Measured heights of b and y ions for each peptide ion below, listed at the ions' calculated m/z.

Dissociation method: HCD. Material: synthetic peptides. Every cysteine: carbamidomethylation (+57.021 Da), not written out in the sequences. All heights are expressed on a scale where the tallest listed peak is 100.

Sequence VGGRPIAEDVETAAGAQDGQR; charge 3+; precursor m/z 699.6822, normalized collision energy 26
MZ 157.097 INT 1 b(2)+,
MZ 303.178 INT 2 y(2)+,
MZ 337.664 INT 1 y(6)++,
MZ 360.199 INT 13 y(3)+,
MZ 366.175 INT 2 y(7)++,
MZ 370.220 INT 3 b(4)+,
MZ 401.694 INT 6 y(8)++,
MZ 437.212 INT 4 y(9)++,
MZ 448.235 INT 17 b(9)++,
MZ 475.226 INT 11 y(4)+,
MZ 487.736 INT 3 y(10)++,
MZ 497.769 INT 14 b(10)++,
MZ 552.257 INT 1 y(11)++,
MZ 562.291 INT 18 b(11)++,
MZ 580.357 INT 4 b(6)+,
MZ 603.284 INT 19 y(5)+,
MZ 612.815 INT 20 b(12)++,
MZ 648.333 INT 10 b(13)++,
MZ 651.394 INT 4 b(7)+,
MZ 674.322 INT 20 y(6)+,
MZ 683.852 INT 7 b(14)++,
MZ 712.362 INT 5 b(15)++,
MZ 731.343 INT 100 y(7)+,
MZ 747.881 INT 3 b(16)++,
MZ 780.436 INT 7 b(8)+,
MZ 802.380 INT 64 y(8)+,
MZ 873.417 INT 19 y(9)+,
MZ 895.463 INT 24 b(9)+,
MZ 974.465 INT 18 y(10)+,
MZ 994.532 INT 17 b(10)+,
MZ 999.485 INT 5 y(20)++,
MZ 1103.508 INT 7 y(11)+,
MZ 1123.574 INT 13 b(11)+,
MZ 1224.622 INT 3 b(12)+,
MZ 1295.659 INT 4 b(13)+,
MZ 1366.696 INT 2 b(14)+

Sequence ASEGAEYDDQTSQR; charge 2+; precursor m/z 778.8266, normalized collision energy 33
MZ 159.076 INT 19 b(2)+,
MZ 175.119 INT 16 y(1)+,
MZ 288.119 INT 4 b(3)+,
MZ 303.178 INT 10 y(2)+,
MZ 345.140 INT 20 b(4)+,
MZ 390.210 INT 27 y(3)+,
MZ 416.178 INT 11 b(5)+,
MZ 491.257 INT 28 y(4)+,
MZ 506.720 INT 3 y(8)++,
MZ 545.220 INT 7 b(6)+,
MZ 571.241 INT 1 y(9)++,
MZ 606.760 INT 1 y(10)++,
MZ 619.316 INT 41 y(5)+,
MZ 635.271 INT 1 y(11)++,
MZ 699.792 INT 2 y(12)++,
MZ 708.284 INT 2 b(7)+,
MZ 734.343 INT 42 y(6)+,
MZ 743.308 INT 1 y(13)++,
MZ 823.310 INT 1 b(8)+,
MZ 849.370 INT 74 y(7)+,
MZ 938.337 INT 1 b(9)+,
MZ 1012.433 INT 100 y(8)+,
MZ 1141.476 INT 72 y(9)+,
MZ 1167.444 INT 1 b(11)+,
MZ 1212.513 INT 20 y(10)+,
MZ 1269.534 INT 43 y(11)+,
MZ 1398.577 INT 6 y(12)+,
MZ 1485.609 INT 1 y(13)+

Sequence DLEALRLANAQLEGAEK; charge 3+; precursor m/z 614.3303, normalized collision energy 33
MZ 147.113 INT 9 y(1)+,
MZ 229.118 INT 33 b(2)+,
MZ 276.155 INT 9 y(2)+,
MZ 323.674 INT 1 y(6)++,
MZ 347.193 INT 4 y(3)+,
MZ 349.695 INT 3 b(6)++,
MZ 358.161 INT 10 b(3)+,
MZ 387.703 INT 1 y(7)++,
MZ 404.214 INT 25 y(4)+,
MZ 429.198 INT 4 b(4)+,
MZ 441.756 INT 1 b(8)++,
MZ 498.777 INT 1 b(9)++,
MZ 533.257 INT 20 y(5)+,
MZ 646.341 INT 27 y(6)+,
MZ 650.354 INT 10 y(12)++,
MZ 698.383 INT 9 b(6)+,
MZ 706.896 INT 19 y(13)++,
MZ 742.415 INT 57 y(14)++,
MZ 774.399 INT 10 y(7)+,
MZ 806.936 INT 100 y(15)++,
MZ 811.467 INT 5 b(7)+,
MZ 845.436 INT 7 y(8)+,
MZ 863.478 INT 1 y(16)++,
MZ 882.504 INT 7 b(8)+,
MZ 959.479 INT 8 y(9)+,
MZ 996.547 INT 8 b(9)+,
MZ 1030.516 INT 3 y(10)+,
MZ 1067.584 INT 5 b(10)+,
MZ 1143.600 INT 2 y(11)+,
MZ 1195.643 INT 3 b(11)+

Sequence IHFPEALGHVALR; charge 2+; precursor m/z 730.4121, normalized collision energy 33
MZ 175.119 INT 12 y(1)+,
MZ 251.150 INT 70 b(2)+,
MZ 288.203 INT 1 y(2)+,
MZ 359.240 INT 2 y(3)+,
MZ 383.240 INT 1 y(7)++,
MZ 398.219 INT 60 b(3)+,
MZ 418.759 INT 1 y(8)++,
MZ 458.309 INT 2 y(4)+,
MZ 531.806 INT 11 y(10)++,
MZ 595.367 INT 2 y(5)+,
MZ 605.341 INT 15 y(11)++,
MZ 652.389 INT 8 y(6)+,
MZ 673.870 INT 6 y(12)++,
MZ 695.351 INT 1 b(6)+,
MZ 765.473 INT 5 y(7)+,
MZ 836.510 INT 6 y(8)+,
MZ 965.553 INT 6 y(9)+,
MZ 1002.516 INT 2 b(9)+,
MZ 1062.605 INT 100 y(10)+,
MZ 1209.674 INT 40 y(11)+

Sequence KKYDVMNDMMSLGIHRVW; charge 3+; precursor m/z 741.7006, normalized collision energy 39
MZ 129.102 INT 100 b(2)++,
MZ 205.097 INT 50 y(1)+,
MZ 257.197 INT 11 b(2)+,
MZ 299.166 INT 17 y(4)++,
MZ 304.166 INT 3 y(2)+,
MZ 384.219 INT 7 y(6)++,
MZ 420.261 INT 4 b(3)+,
MZ 460.267 INT 22 y(3)+,
MZ 497.737 INT 10 b(8)++,
MZ 535.287 INT 6 b(4)+,
MZ 597.326 INT 47 y(4)+,
MZ 634.356 INT 9 b(5)+,
MZ 710.410 INT 12 y(5)+,
MZ 765.396 INT 5 b(6)+,
MZ 767.431 INT 72 y(6)+,
MZ 879.439 INT 2 b(7)+,
MZ 880.515 INT 21 y(7)+,
MZ 967.547 INT 43 y(8)+,
MZ 994.466 INT 12 b(8)+,
MZ 1098.588 INT 18 y(9)+,
MZ 1125.507 INT 3 b(9)+,
MZ 1229.628 INT 7 y(10)+

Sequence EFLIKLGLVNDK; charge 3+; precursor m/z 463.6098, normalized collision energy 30
MZ 147.113 INT 11 y(1)+,
MZ 238.129 INT 4 y(4)++,
MZ 262.140 INT 13 y(2)+,
MZ 277.118 INT 7 b(2)+,
MZ 294.671 INT 2 y(5)++,
MZ 376.183 INT 41 y(3)+,
MZ 379.724 INT 1 y(7)++,
MZ 390.202 INT 1 b(3)+,
MZ 443.771 INT 100 y(8)++,
MZ 475.251 INT 46 y(4)+,
MZ 500.314 INT 48 y(9)++,
MZ 556.856 INT 29 y(10)++,
MZ 588.335 INT 14 y(5)+,
MZ 630.390 INT 4 y(11)++,
MZ 645.357 INT 70 y(6)+,
MZ 758.441 INT 83 y(7)+,
MZ 886.536 INT 24 y(8)+,
MZ 999.620 INT 2 y(9)+

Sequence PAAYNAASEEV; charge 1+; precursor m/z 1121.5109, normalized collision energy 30
MZ 169.097 INT 40 b(2)+,
MZ 240.134 INT 100 b(3)+,
MZ 247.129 INT 8 y(2)+,
MZ 403.198 INT 56 b(4)+,
MZ 517.241 INT 58 b(5)+,
MZ 588.278 INT 97 b(6)+,
MZ 659.315 INT 59 b(7)+,
MZ 746.347 INT 24 b(8)+,
MZ 875.389 INT 21 b(9)+,
MZ 1004.432 INT 31 b(10)+

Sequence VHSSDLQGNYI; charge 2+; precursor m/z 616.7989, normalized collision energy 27
MZ 132.102 INT 13 y(1)+,
MZ 237.135 INT 17 b(2)+,
MZ 295.165 INT 45 y(2)+,
MZ 320.158 INT 2 b(6)++,
MZ 324.167 INT 4 b(3)+,
MZ 384.188 INT 14 b(7)++,
MZ 409.208 INT 2 y(3)+,
MZ 411.199 INT 2 b(4)+,
MZ 412.698 INT 8 b(8)++,
MZ 466.230 INT 4 y(4)+,
MZ 469.720 INT 15 b(9)++,
MZ 526.226 INT 15 b(5)+,
MZ 551.252 INT 50 b(10)++,
MZ 594.288 INT 5 y(5)+,
MZ 639.310 INT 38 b(6)+,
MZ 707.372 INT 1 y(6)+,
MZ 767.368 INT 56 b(7)+,
MZ 824.390 INT 19 b(8)+,
MZ 938.433 INT 100 b(9)+,
MZ 1101.496 INT 25 b(10)+

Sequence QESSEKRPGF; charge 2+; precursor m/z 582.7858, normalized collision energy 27
MZ 258.108 INT 28 b(2)+,
MZ 320.160 INT 30 y(3)+,
MZ 345.140 INT 5 b(3)+,
MZ 410.719 INT 8 y(7)++,
MZ 454.235 INT 47 y(8)++,
MZ 476.262 INT 25 y(4)+,
MZ 500.246 INT 7 b(9)++,
MZ 518.757 INT 18 y(9)++,
MZ 604.357 INT 44 y(5)+,
MZ 689.310 INT 4 b(6)+,
MZ 733.399 INT 13 y(6)+,
MZ 820.431 INT 24 y(7)+,
MZ 845.411 INT 13 b(7)+,
MZ 907.463 INT 100 y(8)+,
MZ 1036.506 INT 13 y(9)+